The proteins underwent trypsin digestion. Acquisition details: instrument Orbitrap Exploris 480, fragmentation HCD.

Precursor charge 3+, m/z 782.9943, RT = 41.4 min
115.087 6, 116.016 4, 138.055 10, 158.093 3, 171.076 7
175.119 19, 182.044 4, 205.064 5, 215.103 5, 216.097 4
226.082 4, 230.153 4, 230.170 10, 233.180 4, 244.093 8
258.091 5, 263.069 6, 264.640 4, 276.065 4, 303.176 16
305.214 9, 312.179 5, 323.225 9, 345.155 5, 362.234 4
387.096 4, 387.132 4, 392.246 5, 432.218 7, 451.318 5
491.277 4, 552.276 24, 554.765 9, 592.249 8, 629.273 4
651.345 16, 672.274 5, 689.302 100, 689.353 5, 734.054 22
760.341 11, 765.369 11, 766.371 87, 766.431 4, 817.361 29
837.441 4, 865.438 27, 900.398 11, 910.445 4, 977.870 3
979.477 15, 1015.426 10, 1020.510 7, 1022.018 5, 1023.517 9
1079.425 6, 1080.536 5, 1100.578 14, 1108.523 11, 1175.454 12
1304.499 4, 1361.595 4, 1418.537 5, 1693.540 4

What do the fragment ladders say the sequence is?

The 3+ precursor ion, m/z 782.9943, has neutral mass 2345.961 Da.

y ladder as read from the C-terminus, with water plus a proton (19.018) as the base:
y1 175.119: +156.101 = R
y2 303.176: +128.057 = Q
y3 432.218: +129.042 = E
y4 592.249: +160.031 = C(+57.02)
y5 689.302: +97.053 = P
y6 760.341: +71.039 = A
y7 817.361: +57.020 = G
y9 1079.425: +262.064 = maybe D + M(+15.99), or M + M; order not shown
Remaining mass between the last y ion and MH+: 1267.54 = a gap, not read here

From the N-terminus, the b series, with one proton (1.007) as its origin:
b1 392.246: +391.239 = S with the terminal +304.21
b2 552.276: +160.030 = C(+57.02)
b3 651.345: +99.069 = V
b4 766.371: +115.026 = D
b5 865.438: +99.067 = V
b6 979.477: +114.039 = N
b7 1108.523: +129.046 = E

b 1108.523 plus y 1079.425 differs from the neutral mass plus two protons by 160.03 = C(+57.02)

These steps get as far as (tmtpro)-SC(cam)VDVNEC(cam)(262.064 Da)GAPC(cam)EQR, leaving the gaps open.

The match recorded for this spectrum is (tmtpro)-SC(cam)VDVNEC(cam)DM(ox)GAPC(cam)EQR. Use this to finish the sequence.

DM(ox) accounts for the 262.064 gap (calc. 262.062).
Its calculated mass is 2345.967 Da, and the precursor gives 2345.961.

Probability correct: 99%
What each peak is: 175.119 [y1] | 303.176 [y2] | 432.218 [y3] | 592.249 [y4] | 689.302 [y5] | 345.155 [y5++] | 760.341 [y6] | 817.361 [y7] | 1079.425 [y9] | 392.246 [b1] | 552.276 [b2] | 651.345 [b3] | 766.371 [b4] | 865.438 [b5] | 979.477 [b6] | 1108.523 [b7] | 158.093 [y1-NH3] | 672.274 [y5-NH3] | 900.398 [y8-CH4SO] | 1015.426 [y9-CH4SO] | 1175.454 [y10-CH4SO] | 1304.499 [y11-CH4SO] | 1418.537 [y12-CH4SO] | 837.441 [a5] | 1080.536 [a7] | 205.064 [internal-M(ox)G] | 215.103 [internal-VD] | 216.097 [internal-NE-CO] | 226.082 [internal-NE-H2O] | 244.093 [internal-NE] | 258.091 [internal-PC(cam)] | 263.069 [internal-DM(ox)] | 276.065 [internal-C(cam)D] | 387.132 [internal-PC(cam)E] | 305.214 [whole tag]